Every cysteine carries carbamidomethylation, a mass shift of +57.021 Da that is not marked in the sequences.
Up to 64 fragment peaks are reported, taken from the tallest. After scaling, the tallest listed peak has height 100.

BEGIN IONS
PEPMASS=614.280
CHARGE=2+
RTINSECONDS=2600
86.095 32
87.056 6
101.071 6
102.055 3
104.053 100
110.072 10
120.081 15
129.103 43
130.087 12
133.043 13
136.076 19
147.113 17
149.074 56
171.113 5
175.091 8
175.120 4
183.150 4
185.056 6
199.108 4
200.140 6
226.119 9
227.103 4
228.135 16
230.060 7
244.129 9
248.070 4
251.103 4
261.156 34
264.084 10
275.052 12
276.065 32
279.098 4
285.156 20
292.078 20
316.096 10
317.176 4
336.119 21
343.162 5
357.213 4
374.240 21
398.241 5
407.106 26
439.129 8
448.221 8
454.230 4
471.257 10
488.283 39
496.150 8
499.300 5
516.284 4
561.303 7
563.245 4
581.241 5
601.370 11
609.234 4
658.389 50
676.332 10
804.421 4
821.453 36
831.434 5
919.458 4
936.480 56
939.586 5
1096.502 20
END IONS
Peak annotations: 147.113 [y1] | 261.156 [y2] | 374.240 [y3] | 488.283 [y4] | 601.370 [y5] | 658.389 [y6] | 821.453 [y7] | 936.480 [y8] | 1096.502 [y9] | 292.078 [b2] | 407.106 [b3] | 129.103 [y1-H2O] | 130.087 [y1-NH3] | 244.129 [y2-NH3] | 357.213 [y3-NH3] | 471.257 [y4-NH3] | 804.421 [y7-NH3] | 919.458 [y8-NH3] | 264.084 [a2] | 171.113 [internal-GI] | 200.140 [internal-IN-CO] | 228.135 [internal-IN] | 248.070 [internal-CD-CO] | 251.103 [internal-DY-CO] | 276.065 [internal-CD] | 279.098 [internal-DY] | 285.156 [internal-GIN] | 336.119 [internal-DYG] | 398.241 [internal-GINL] | 439.129 [internal-CDY] | 448.221 [internal-YGIN] | 496.150 [internal-CDYG] | 86.095 [imm. L/I] | 87.056 [imm. N] | 104.053 [imm. M] | 133.043 [imm. C(cam)] | 136.076 [imm. Y]
Suggested sequence: MCDYGINLNK
P(correct): 99%
Molecular formula: C51H82N14O17S2
Calculated mass: 1226.5424 Da
Share of listed intensity explained: 77%
Cleavages seen: 9 of 9
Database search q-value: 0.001
Source protein: Formimidoylglutamase (hutG, A0AAE6M9M9)
Position in protein: 57-66
Precursor neutral mass: 1226.545 Da
Residues the ladder does not order: none

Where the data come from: The sample was digested using trypsin. For these measurements the instrument was Q Exactive.